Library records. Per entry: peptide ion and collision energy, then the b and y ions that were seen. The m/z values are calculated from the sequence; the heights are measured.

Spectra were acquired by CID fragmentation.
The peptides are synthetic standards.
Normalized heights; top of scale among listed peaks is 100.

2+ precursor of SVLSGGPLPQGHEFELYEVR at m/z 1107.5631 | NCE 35
m/z = 387.224 y = 1 annotation = b4
m/z = 403.230 y = 3 annotation = y3
m/z = 444.245 y = 1 annotation = b5
m/z = 501.267 y = 1 annotation = b6
m/z = 566.293 y = 8 annotation = y4
m/z = 598.320 y = 1 annotation = b7
m/z = 630.323 y = 1 annotation = b13²⁺
m/z = 639.809 y = 1 annotation = y10²⁺
m/z = 679.377 y = 15 annotation = y5
m/z = 703.839 y = 1 annotation = y11²⁺
m/z = 703.857 y = 1 annotation = b14²⁺
m/z = 711.404 y = 3 annotation = b8
m/z = 752.365 y = 22 annotation = y12²⁺
m/z = 768.378 y = 1 annotation = b15²⁺
m/z = 808.420 y = 10 annotation = y6
m/z = 808.456 y = 10 annotation = b9
m/z = 885.944 y = 22 annotation = y15²⁺
m/z = 906.452 y = 1 annotation = b17²⁺
m/z = 914.455 y = 24 annotation = y16²⁺
m/z = 936.515 y = 2 annotation = b10
m/z = 955.488 y = 19 annotation = y7
m/z = 957.971 y = 41 annotation = y17²⁺
m/z = 993.536 y = 2 annotation = b11
m/z = 1020.507 y = 1 annotation = b19²⁺
m/z = 1064.047 y = 1 annotation = y19²⁺
m/z = 1084.531 y = 16 annotation = y8
m/z = 1130.595 y = 5 annotation = b12
m/z = 1221.590 y = 13 annotation = y9
m/z = 1259.638 y = 8 annotation = b13
m/z = 1278.611 y = 30 annotation = y10
m/z = 1406.670 y = 8 annotation = y11
m/z = 1406.706 y = 8 annotation = b14
m/z = 1503.723 y = 100 annotation = y12
m/z = 1535.749 y = 8 annotation = b15
m/z = 1616.807 y = 2 annotation = y13
m/z = 1648.833 y = 6 annotation = b16
m/z = 1713.859 y = 6 annotation = y14
m/z = 1770.881 y = 2 annotation = y15
m/z = 1811.896 y = 5 annotation = b17
m/z = 1827.902 y = 2 annotation = y16
m/z = 1914.934 y = 2 annotation = y17
m/z = 1940.939 y = 5 annotation = b18

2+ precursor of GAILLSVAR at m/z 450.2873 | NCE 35
m/z = 129.066 y = 1 annotation = b2
m/z = 175.119 y = 6 annotation = y1
m/z = 242.150 y = 28 annotation = b3
m/z = 246.156 y = 20 annotation = y2
m/z = 273.174 y = 1 annotation = y5²⁺
m/z = 329.716 y = 1 annotation = y6²⁺
m/z = 345.224 y = 31 annotation = y3
m/z = 355.234 y = 56 annotation = b4
m/z = 386.258 y = 23 annotation = y7²⁺
m/z = 421.777 y = 1 annotation = y8²⁺
m/z = 432.257 y = 100 annotation = y4
m/z = 468.318 y = 73 annotation = b5
m/z = 545.341 y = 81 annotation = y5
m/z = 555.350 y = 27 annotation = b6
m/z = 654.419 y = 9 annotation = b7
m/z = 658.425 y = 48 annotation = y6
m/z = 725.456 y = 7 annotation = b8
m/z = 771.509 y = 5 annotation = y7

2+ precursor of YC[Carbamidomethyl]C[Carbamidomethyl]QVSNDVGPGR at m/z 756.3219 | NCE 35
m/z = 232.140 y = 1 annotation = y2
m/z = 324.101 y = 12 annotation = b2
m/z = 329.193 y = 15 annotation = y3
m/z = 386.215 y = 63 annotation = y4
m/z = 401.196 y = 1 annotation = y8²⁺
m/z = 484.132 y = 6 annotation = b3
m/z = 485.283 y = 26 annotation = y5
m/z = 594.775 y = 11 annotation = y11²⁺
m/z = 600.310 y = 15 annotation = y6
m/z = 612.190 y = 9 annotation = b4
m/z = 674.790 y = 8 annotation = y12²⁺
m/z = 711.259 y = 36 annotation = b5
m/z = 714.353 y = 18 annotation = y7
m/z = 798.291 y = 4 annotation = b6
m/z = 801.385 y = 100 annotation = y8
m/z = 900.453 y = 31 annotation = y9
m/z = 912.334 y = 5 annotation = b7
m/z = 1027.361 y = 15 annotation = b8
m/z = 1028.512 y = 18 annotation = y10
m/z = 1126.429 y = 33 annotation = b9
m/z = 1183.451 y = 11 annotation = b10
m/z = 1188.543 y = 40 annotation = y11
m/z = 1280.503 y = 1 annotation = b11
m/z = 1337.525 y = 2 annotation = b12
m/z = 1348.573 y = 1 annotation = y12

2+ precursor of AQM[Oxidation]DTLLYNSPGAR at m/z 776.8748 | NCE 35
m/z = 246.156 y = 1 annotation = y2
m/z = 303.178 y = 2 annotation = y3
m/z = 347.138 y = 4 annotation = b3
m/z = 382.688 y = 1 annotation = y7²⁺
m/z = 400.230 y = 49 annotation = y4
m/z = 439.230 y = 1 annotation = y8²⁺
m/z = 462.165 y = 10 annotation = b4
m/z = 487.262 y = 46 annotation = y5
m/z = 546.296 y = 2 annotation = y10²⁺
m/z = 563.213 y = 10 annotation = b5
m/z = 601.305 y = 64 annotation = y6
m/z = 676.297 y = 31 annotation = b6
m/z = 677.327 y = 34 annotation = y12²⁺
m/z = 741.356 y = 5 annotation = y13²⁺
m/z = 764.369 y = 100 annotation = y7
m/z = 789.381 y = 29 annotation = b7
m/z = 877.453 y = 75 annotation = y8
m/z = 952.444 y = 29 annotation = b8
m/z = 990.537 y = 26 annotation = y9
m/z = 1066.487 y = 18 annotation = b9
m/z = 1091.584 y = 13 annotation = y10
m/z = 1153.519 y = 23 annotation = b10
m/z = 1206.611 y = 13 annotation = y11
m/z = 1250.572 y = 1 annotation = b11
m/z = 1307.594 y = 1 annotation = b12
m/z = 1353.647 y = 12 annotation = y12
m/z = 1378.631 y = 3 annotation = b13

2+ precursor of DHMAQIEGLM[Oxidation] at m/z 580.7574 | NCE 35
m/z = 166.053 y = 12 annotation = y1
m/z = 253.093 y = 5 annotation = b2
m/z = 279.137 y = 11 annotation = y2
m/z = 292.118 y = 1 annotation = b5²⁺
m/z = 336.159 y = 37 annotation = y3
m/z = 348.660 y = 1 annotation = b6²⁺
m/z = 384.134 y = 8 annotation = b3
m/z = 413.182 y = 9 annotation = b7²⁺
m/z = 441.692 y = 5 annotation = b8²⁺
m/z = 455.171 y = 15 annotation = b4
m/z = 465.201 y = 47 annotation = y4
m/z = 498.234 y = 11 annotation = b9²⁺
m/z = 523.244 y = 11 annotation = y9²⁺
m/z = 583.229 y = 1 annotation = b5
m/z = 696.313 y = 72 annotation = b6
m/z = 706.344 y = 13 annotation = y6
m/z = 777.381 y = 4 annotation = y7
m/z = 825.356 y = 75 annotation = b7
m/z = 882.377 y = 22 annotation = b8
m/z = 908.422 y = 3 annotation = y8
m/z = 995.461 y = 100 annotation = b9
m/z = 1045.480 y = 1 annotation = y9